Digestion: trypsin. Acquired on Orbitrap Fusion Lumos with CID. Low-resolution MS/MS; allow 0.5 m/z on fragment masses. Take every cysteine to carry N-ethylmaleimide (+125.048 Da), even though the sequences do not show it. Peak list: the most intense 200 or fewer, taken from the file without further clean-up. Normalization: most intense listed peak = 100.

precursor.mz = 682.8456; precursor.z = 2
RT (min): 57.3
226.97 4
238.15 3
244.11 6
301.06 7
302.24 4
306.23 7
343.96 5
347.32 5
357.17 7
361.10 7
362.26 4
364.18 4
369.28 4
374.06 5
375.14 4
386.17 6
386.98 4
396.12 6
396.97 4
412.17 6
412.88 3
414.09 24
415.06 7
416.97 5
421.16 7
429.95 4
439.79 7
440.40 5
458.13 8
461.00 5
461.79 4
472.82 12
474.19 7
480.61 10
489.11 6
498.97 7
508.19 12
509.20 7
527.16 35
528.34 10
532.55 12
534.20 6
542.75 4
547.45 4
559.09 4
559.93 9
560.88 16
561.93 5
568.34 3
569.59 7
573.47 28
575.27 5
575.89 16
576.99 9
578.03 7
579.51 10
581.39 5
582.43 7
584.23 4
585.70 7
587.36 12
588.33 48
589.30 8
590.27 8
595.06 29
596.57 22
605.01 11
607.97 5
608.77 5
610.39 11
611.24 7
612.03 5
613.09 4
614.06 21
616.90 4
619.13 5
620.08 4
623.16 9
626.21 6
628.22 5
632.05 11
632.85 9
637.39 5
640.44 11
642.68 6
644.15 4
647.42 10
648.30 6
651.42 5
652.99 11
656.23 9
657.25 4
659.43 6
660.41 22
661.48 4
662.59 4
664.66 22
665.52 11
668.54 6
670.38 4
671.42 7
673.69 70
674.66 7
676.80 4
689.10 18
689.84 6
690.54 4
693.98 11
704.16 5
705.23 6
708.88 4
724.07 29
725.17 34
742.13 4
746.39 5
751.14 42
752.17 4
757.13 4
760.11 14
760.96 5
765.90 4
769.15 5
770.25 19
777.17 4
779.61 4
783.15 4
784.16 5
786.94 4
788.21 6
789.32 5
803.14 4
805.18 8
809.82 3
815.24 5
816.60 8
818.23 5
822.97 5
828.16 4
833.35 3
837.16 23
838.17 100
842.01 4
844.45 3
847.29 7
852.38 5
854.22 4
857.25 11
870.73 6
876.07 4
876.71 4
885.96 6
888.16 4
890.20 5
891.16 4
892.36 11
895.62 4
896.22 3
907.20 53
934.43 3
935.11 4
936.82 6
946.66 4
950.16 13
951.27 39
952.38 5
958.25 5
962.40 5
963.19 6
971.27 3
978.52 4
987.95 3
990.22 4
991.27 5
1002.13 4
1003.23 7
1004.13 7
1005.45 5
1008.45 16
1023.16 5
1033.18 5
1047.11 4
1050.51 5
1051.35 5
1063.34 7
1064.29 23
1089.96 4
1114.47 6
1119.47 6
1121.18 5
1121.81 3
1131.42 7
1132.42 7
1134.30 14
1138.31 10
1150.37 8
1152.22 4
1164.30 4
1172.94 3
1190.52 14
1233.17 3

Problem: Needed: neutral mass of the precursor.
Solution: 1363.677 Da, obtained as 2 × (m/z − 1.00728).

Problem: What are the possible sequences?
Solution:
1. SGVLGISGVSSDMR (99%)

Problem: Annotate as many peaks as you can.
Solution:
838.17  y8
673.69  p-18^2
751.14  y7
951.27  y9
527.16  b6
595.06  y5
414.09  b5
614.06  b7
770.25  b9
1008.45  y10
1190.52  b13
508.19  y4
857.25  b10
528.34  b6 M+1
415.06  b5 M+1
952.38  y9 M+1

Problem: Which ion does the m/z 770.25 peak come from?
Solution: The signal at m/z 770.25 corresponds to b9, namely the first 9 residues (SGVLGISGV), charge 1+.

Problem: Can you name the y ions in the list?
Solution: y4, y5, y7, y8, y9 and y10.

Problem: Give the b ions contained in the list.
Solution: b5, b6, b7, b9, b10 and b13.